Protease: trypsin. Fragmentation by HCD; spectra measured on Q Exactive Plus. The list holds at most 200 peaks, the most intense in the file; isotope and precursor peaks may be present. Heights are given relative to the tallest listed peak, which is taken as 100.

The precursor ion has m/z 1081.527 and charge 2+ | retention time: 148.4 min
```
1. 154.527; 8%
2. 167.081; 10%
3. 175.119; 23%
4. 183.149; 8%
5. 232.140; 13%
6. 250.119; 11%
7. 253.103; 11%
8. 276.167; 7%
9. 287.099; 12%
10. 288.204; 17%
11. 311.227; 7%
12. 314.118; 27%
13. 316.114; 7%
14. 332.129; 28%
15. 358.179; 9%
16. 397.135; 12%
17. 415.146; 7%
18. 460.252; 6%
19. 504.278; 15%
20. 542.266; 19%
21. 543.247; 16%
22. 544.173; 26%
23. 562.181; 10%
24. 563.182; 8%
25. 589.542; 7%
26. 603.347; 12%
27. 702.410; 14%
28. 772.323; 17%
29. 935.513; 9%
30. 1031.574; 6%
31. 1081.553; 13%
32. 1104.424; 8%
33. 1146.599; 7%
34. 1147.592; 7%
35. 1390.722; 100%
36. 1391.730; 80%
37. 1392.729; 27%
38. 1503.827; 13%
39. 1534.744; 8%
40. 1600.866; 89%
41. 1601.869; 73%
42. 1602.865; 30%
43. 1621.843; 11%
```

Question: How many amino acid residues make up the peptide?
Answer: Peptide length = 19 residues.

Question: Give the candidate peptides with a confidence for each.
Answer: DDPSM[+15.9949]PLPFDLTDVVSELR (confidence 0.99)

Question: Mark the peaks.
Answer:
175.119,y1+
288.204,y2+
504.278,y4+
603.347,y5+
702.410,y6+
1031.574,y9+
1146.599,y10+
1390.722,y12+
1600.866,y14+
415.146,b4+
562.181,b5+
772.323,b7+
397.135,b4-H2O+
544.173,b5-H2O+
314.118,PSM[+15.9949]-H2O internal
332.129,PSM[+15.9949] internal
358.179,M[+15.9949]PL internal
542.266,PSM[+15.9949]PL internal
1391.730,y12+ isotope
1392.729,y12+ 2nd isotope
1601.869,y14+ isotope
1602.865,y14+ 2nd isotope

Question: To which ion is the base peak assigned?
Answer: The signal at m/z 1390.722 corresponds to y12+, namely the last 12 residues (PFDLTDVVSELR), charge 1+.